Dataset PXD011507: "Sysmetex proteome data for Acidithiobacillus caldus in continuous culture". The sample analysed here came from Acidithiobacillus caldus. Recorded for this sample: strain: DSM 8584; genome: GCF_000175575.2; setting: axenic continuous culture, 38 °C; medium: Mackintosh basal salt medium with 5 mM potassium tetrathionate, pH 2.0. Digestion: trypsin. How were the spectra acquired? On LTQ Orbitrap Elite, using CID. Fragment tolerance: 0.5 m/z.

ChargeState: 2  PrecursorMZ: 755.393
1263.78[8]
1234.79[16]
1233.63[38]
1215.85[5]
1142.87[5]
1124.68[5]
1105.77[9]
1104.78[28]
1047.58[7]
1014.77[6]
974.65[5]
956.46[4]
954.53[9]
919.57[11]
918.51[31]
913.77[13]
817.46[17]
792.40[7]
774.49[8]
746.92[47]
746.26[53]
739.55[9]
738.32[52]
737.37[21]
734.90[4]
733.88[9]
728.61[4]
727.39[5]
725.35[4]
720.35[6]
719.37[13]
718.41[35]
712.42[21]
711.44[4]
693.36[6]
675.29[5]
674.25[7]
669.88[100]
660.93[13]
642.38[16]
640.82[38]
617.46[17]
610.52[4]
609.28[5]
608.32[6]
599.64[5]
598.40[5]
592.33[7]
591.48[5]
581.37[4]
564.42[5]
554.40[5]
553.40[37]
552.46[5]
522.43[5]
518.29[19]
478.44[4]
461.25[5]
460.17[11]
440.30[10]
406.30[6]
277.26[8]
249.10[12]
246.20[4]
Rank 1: YLEGETVTVEELK
Assignment confidence: 0.99
Mods: none | Chemical formula: C67H108N14O25 | Calculated monoisotopic mass: 1508.7610 Da | Matched intensity: 40% | Cleavages seen: 7 of 12 | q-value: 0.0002 | Taxon: Acidithiobacillus caldus
Marked peaks:
1263.78[8] = ?
1234.79[16] = y11 iso1
1233.63[38] = y11
1215.85[5] = ?
1142.87[5] = ?
1124.68[5] = ?
1105.77[9] = y10 iso1
1104.78[28] = y10
1047.58[7] = y9
1014.77[6] = ?
974.65[5] = ?
956.46[4] = ?
954.53[9] = ?
919.57[11] = y8 iso1
918.51[31] = y8
913.77[13] = ?
817.46[17] = y7
792.40[7] = b7
774.49[8] = b7-H2O
746.92[47] = ?
746.26[53] = precursor-H2O^2+
739.55[9] = ?
738.32[52] = ?
737.37[21] = ?
734.90[4] = ?
733.88[9] = ?
728.61[4] = ?
727.39[5] = ?
725.35[4] = ?
720.35[6] = ?
719.37[13] = y6 iso1
718.41[35] = y6
712.42[21] = ?
711.44[4] = ?
693.36[6] = b6
675.29[5] = ?
674.25[7] = ?
669.88[100] = ?
660.93[13] = ?
642.38[16] = ?
640.82[38] = ?
617.46[17] = y5 or y11^2+
610.52[4] = ?
609.28[5] = ?
608.32[6] = ?
599.64[5] = ?
598.40[5] = ?
592.33[7] = b5
591.48[5] = ?
581.37[4] = ?
564.42[5] = a5
554.40[5] = ?
553.40[37] = ?
552.46[5] = ?
522.43[5] = ?
518.29[19] = y4
478.44[4] = ?
461.25[5] = ?
460.17[11] = y8^2+
440.30[10] = ?
406.30[6] = b3
277.26[8] = b2
249.10[12] = a2
246.20[4] = ?